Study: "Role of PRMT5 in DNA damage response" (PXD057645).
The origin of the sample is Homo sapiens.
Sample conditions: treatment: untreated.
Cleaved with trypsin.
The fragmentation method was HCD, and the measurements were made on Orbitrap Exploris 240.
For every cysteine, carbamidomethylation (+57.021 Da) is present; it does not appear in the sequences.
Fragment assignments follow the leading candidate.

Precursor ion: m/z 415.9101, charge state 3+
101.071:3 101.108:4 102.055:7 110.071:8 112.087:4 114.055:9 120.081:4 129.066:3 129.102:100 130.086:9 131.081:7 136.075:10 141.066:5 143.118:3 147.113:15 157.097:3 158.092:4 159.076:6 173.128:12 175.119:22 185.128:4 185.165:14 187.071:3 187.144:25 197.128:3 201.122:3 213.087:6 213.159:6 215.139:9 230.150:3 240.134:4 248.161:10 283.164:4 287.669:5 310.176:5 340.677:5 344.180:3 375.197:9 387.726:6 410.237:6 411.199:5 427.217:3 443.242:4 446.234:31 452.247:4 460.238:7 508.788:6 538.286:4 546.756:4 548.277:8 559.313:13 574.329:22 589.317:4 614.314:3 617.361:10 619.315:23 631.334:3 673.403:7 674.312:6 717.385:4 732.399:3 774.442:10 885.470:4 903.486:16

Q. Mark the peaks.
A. {"175.119": "y_1 +R", "375.197": "y_3 +AE", "446.234": "y_4 +A", "574.329": "y_5 +K", "287.669": "y_5(2+)", "673.403": "y_6 +V", "774.442": "y_7 +T", "387.726": "y_7(2+)", "903.486": "y_8 +E", "452.247": "y_8(2+)", "508.788": "y_9(2+) +I", "559.313": "y_10(2+) +T", "230.150": "b_2 +KT", "158.092": "y_1-NH3", "885.470": "y_8-H2O", "443.242": "y_8-H2O(2+)", "101.108": "a_1", "410.237": "parent-NH3(3+)", "344.180": "TIE internal", "102.055": "imm E", "112.087": "imm R-NH3"}

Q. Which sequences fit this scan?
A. KTIETVKAAER
Confidence in the match: 0.99

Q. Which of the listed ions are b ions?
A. b2.

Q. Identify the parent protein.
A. WD repeat-containing protein 3 (WDR3, Q9UNX4), residues 749 to 759.

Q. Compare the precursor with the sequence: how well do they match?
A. A theoretical m/z of 415.9102 puts the error at -0.3 ppm.